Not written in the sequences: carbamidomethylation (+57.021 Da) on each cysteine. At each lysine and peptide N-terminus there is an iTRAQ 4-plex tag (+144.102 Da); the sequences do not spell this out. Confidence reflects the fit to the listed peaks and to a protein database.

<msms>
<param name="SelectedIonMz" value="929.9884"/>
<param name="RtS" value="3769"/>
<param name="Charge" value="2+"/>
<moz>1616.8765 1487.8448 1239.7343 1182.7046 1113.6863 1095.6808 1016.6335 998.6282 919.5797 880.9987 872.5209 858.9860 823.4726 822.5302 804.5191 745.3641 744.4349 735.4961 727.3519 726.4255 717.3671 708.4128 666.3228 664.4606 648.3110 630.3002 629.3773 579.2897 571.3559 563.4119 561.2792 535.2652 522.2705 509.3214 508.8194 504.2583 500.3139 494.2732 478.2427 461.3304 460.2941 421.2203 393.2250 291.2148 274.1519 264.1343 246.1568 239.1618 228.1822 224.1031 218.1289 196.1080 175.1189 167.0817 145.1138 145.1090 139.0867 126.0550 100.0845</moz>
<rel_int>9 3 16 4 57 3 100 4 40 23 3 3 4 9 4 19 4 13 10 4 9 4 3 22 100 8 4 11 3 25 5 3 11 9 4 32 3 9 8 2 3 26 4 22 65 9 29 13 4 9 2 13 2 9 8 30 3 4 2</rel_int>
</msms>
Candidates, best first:
#1 EFTGS(ph)PPPSATKK (99%)
Modified residues: phosphorylation on S5
Elemental formula: C72[13C]9H132N18[15N]3O26P
Calculated monoisotopic mass: 1857.9603 Da
Share of listed intensity explained: 81%
Cleavages seen: 12 of 12
From protein: TBC1 domain family member 5 (Tbc1d5, Q80XQ2)
Measured neutral mass: 1857.962 Da
Order not fixed by the main ion series: none
Annotated peaks:
- y1, 291.2148
- y2, 563.4119
- y3, 664.4606
- y4, 735.4961
- y5, 822.5302
- y6, 919.5797
- y6++, 460.2941
- y7, 1016.6335
- y7++, 508.8194
- y8, 1113.6863
- b1, 274.1519
- b2, 421.2203
- b3, 522.2705
- b4, 579.2897
- y5-H2O, 804.5191
- y7-H2O, 998.6282
- y8-H2O, 1095.6808
- y9-H3PO4, 1182.7046
- y10-H3PO4, 1239.7343
- y12-H3PO4, 1487.8448
- b3-H2O, 504.2583
- b4-H2O, 561.2792
- b5-H3PO4, 648.3110
- b6-H3PO4, 745.3641
- a1, 246.1568
- a2, 393.2250
- a3, 494.2732
- p-H3PO4++, 880.9987
- int(PSATK), 629.3773
- int(PPSATK), 726.4255
- intact tag, 145.1090

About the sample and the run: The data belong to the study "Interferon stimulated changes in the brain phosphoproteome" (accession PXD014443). Species: Mus musculus. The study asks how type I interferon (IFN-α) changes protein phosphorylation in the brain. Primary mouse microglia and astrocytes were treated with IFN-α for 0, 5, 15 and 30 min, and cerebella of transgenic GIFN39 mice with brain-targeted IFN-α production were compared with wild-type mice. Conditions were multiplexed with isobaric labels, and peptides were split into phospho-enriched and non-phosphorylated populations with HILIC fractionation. Sample conditions: material: primary astrocytes; extract: singly phosphorylated peptides; fraction: 2. Digestion: trypsin. What were the spectra measured on? Q Exactive.